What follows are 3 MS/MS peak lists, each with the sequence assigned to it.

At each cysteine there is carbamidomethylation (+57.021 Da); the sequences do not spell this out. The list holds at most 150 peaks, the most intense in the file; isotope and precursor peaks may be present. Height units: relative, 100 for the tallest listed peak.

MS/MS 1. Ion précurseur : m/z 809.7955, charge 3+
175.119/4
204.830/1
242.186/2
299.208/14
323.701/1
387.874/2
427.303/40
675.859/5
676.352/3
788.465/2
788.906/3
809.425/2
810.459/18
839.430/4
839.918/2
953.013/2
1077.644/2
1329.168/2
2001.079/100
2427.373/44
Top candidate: KGLKPLLTPEERAQYAITAATR
Confidence in the match: 0.90
Formula: C108H183N31O32 | Bonds covered: 6 of 21 | Organism: Nitrososphaera viennensis
Matched peaks: y18 (2001.08); precursor (2427.37); b4 (427.30); b3 (299.21); y12²⁺ (675.86); y1 (175.12); y15²⁺ (839.43); y14²⁺ (788.91); int(LK) (242.19)

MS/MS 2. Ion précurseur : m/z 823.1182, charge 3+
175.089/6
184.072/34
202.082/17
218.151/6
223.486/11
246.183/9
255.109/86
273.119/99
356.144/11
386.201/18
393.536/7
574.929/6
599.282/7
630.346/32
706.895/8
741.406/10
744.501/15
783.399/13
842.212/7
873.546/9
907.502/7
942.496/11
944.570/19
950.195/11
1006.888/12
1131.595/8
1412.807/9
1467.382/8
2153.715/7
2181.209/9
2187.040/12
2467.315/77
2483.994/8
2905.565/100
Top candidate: GTTTHTLAGKSPEEIAEAIKTIAK
Confidence in the match: 0.90
Formula: C107H183N29O37 | Bonds covered: 7 of 23 | Organism: Nitrososphaera viennensis
Matched peaks: y9 (944.57); y7 (744.50); b8 (783.40); y14-H2O²⁺ (741.41); y8 (873.55); y13 (1412.81); y13²⁺ (706.90); b6 (599.28); y2 (218.15)

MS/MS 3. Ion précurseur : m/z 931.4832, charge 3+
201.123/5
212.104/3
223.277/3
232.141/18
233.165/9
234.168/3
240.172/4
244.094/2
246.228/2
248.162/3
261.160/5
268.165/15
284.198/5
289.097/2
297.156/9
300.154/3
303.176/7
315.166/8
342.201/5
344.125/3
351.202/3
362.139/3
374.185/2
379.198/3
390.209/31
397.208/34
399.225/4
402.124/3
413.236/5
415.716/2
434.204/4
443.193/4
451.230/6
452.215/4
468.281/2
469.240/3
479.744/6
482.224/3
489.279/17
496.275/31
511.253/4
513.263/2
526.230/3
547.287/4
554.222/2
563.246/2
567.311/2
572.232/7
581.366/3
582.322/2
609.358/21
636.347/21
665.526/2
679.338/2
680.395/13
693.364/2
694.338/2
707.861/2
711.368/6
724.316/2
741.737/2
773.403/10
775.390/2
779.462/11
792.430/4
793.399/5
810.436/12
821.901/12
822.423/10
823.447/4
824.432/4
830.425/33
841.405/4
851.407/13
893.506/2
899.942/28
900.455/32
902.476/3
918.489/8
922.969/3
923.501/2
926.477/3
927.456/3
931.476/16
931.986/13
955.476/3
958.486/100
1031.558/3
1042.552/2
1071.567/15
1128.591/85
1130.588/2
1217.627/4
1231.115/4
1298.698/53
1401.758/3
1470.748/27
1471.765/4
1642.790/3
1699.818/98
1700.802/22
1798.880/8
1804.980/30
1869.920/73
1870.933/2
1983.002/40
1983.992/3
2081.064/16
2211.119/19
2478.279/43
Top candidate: LSNPGLEVIAVGGDGDGLGIGAGHFVSAGR
Confidence in the match: 0.99
Formula: C121H194N36O40 | Bonds covered: 24 of 29 | Organism: Nitrososphaera viennensis
Matched peaks: y10 (958.49); y19 (1699.82); y12 (1128.59); y21 (1869.92); y14 (1298.70); y27 (2478.28); y22 (1983.00); int(PGLE) (397.21); y8 (830.43); int(PGLEV) (496.28); y4 (390.21); y20²⁺ (899.94); y16 (1470.75); y6 (636.35); int(PGLEVI) (609.36); y24 (2211.12); y2 (232.14); y5 (489.28); precursor³⁺ (931.48); int(PGL) (268.17); y11 (1071.57); b8 (810.44); y18²⁺ (821.90); y7 (773.40); b3-H2O (297.16); b3 (315.17); y20 (1798.88); y3 (303.18); b7 (711.37); y10²⁺ (479.74); y9²⁺ (451.23); b2 (201.12); int(EVIA) (413.24); int(LEV) (342.20); int(VIA) (284.20); y17²⁺ (793.40); b5-NH3 (452.22); b8-H2O (792.43); int(GLEV) (399.23); y19-H2O²⁺ (841.41); y27-NH3²⁺ (1231.12); b5 (469.24); y22 iso1 (1983.99); y18 (1642.79); int(GLE) (300.15); int(NP) (212.10); y21 iso1 (1870.93); b6 (582.32); b7-H2O (693.36); b7-NH3 (694.34); y8²⁺ (415.72)

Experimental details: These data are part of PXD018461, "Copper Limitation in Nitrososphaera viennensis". Material from Nitrososphaera viennensis EN76 was analysed. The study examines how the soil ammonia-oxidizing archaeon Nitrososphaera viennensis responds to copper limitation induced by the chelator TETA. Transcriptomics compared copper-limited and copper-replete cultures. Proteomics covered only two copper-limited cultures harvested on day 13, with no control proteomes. Experimental condition: strain: EN76; material: cells; treatment: copper limitation (TETA chelator); time: 13 days; extract: TRIzol protein extract. Proteolysis: trypsin. Note that the instrument was Q Exactive Plus. Fragment m/z values are singly charged equivalents where a charge could be assigned, and as recorded otherwise.